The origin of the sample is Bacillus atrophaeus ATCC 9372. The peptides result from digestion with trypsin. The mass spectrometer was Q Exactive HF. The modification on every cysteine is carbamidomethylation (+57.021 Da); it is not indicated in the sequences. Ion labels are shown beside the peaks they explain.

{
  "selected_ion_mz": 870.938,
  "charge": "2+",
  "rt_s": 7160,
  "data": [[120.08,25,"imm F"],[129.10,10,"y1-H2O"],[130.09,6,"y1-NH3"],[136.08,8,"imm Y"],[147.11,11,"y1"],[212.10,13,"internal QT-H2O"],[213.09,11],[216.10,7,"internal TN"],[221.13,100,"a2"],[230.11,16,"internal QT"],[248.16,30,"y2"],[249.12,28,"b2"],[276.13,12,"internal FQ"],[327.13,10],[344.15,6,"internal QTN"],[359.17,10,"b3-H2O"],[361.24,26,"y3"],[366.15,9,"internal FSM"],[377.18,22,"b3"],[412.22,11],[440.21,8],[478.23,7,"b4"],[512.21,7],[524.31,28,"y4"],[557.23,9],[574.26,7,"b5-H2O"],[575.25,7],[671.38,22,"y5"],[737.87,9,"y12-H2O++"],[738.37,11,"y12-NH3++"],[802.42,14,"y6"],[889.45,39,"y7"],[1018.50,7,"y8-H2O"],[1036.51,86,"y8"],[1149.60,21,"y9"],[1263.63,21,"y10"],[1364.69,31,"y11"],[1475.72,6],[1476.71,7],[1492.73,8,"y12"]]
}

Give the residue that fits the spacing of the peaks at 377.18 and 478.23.
Subtraction gives 101.05, which matches the residue mass of threonine (T) (101.05).

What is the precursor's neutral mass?
1739.861 Da, found by subtracting 1.00728 from the m/z and multiplying the difference by 2.

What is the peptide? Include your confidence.
TFQTNIFSMFYLTK
Assignment confidence: confident